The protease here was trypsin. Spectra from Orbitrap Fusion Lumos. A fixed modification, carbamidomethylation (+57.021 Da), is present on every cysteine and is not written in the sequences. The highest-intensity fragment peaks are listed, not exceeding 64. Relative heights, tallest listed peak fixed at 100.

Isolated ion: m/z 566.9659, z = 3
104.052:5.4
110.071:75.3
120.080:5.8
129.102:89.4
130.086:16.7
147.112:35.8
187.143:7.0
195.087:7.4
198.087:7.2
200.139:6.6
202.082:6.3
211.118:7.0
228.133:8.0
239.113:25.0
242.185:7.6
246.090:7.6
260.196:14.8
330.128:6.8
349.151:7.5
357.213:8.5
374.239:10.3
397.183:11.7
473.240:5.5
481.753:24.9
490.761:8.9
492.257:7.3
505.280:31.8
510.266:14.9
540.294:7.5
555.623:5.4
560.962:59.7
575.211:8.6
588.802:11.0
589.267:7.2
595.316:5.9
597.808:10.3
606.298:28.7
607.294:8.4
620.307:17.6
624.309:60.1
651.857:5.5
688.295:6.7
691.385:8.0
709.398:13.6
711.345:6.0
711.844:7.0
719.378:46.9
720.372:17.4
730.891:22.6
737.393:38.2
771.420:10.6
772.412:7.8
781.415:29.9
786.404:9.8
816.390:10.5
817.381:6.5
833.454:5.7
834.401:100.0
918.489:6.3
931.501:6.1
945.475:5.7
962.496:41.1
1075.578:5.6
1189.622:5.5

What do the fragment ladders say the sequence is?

The precursor sits at m/z 566.9659 with charge 3+, so the neutral mass is 1697.876 Da.

Stepping through the y ions from the C-terminus, beginning from water plus a proton (19.018):
y1 147.112: +128.094 = K
y2 260.196: +113.084 = L/I
y3 374.239: +114.043 = N
y4 505.280: +131.041 = M
y5 620.307: +115.027 = D
y6 719.378: +99.071 = V
y7 834.401: +115.023 = D
y8 962.496: +128.095 = K
y9 1075.578: +113.082 = L/I
y10 1189.622: +114.044 = N
MH+ minus the last y ion: 509.26 = residues not identified by this step

b series read N-terminus first; origin at a proton (1.007):
b2 239.113: +238.106 = perhaps H + T (order unknown)
b4 397.183: +158.070 = perhaps A + S, or G + T (order unknown)
b5 510.266: +113.083 = L/I
b6 624.309: +114.043 = N
b7 737.393: +113.084 = L/I

Combined: {238.106}{158.070}LNLKDVDMNLK. These steps give only the mass of each gap. Leu and Ile weigh the same, so both are written L.

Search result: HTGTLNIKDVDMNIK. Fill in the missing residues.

- HT: calculated 238.107, observed 238.106
- GT: calculated 158.069, observed 158.070
Whole peptide: calculated 1697.877 Da, measured 1697.876.

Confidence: 99%
Peak identities:
Imm-M: 104.05
Imm-H: 110.07
y1-H2O: 129.10
y1-NH3: 130.09
y1: 147.11
int. LN-CO: 200.14
a2: 211.12
int. LN: 228.13
b2: 239.11
y2-H2O: 242.19
int. MN: 246.09
y2: 260.20
int. DVD: 330.13
y3-NH3: 357.21
y3: 374.24
b4: 397.18
y8-NH3^2+: 473.24
y8^2+: 481.75
b9^2+: 490.76
b5-H2O: 492.26
y4: 505.28
b5: 510.27
b10^2+: 540.29
prec-H2O^3+: 560.96
b11-H2O^2+: 588.80
y10^2+: 595.32
b11^2+: 597.81
b6-H2O: 606.30
y5: 620.31
b6: 624.31
y11^2+: 651.86
a7: 709.40
b13-H2O^2+: 711.35
b13-H2O^2+ 13C: 711.84
y6: 719.38
b7-NH3: 720.37
y13^2+: 730.89
b7: 737.39
y14-H2O^2+: 772.41
y14^2+: 781.42
y7-H2O: 816.39
y7-NH3: 817.38
y7: 834.40
y8-NH3: 945.48
y8: 962.50
y9: 1075.58
y10: 1189.62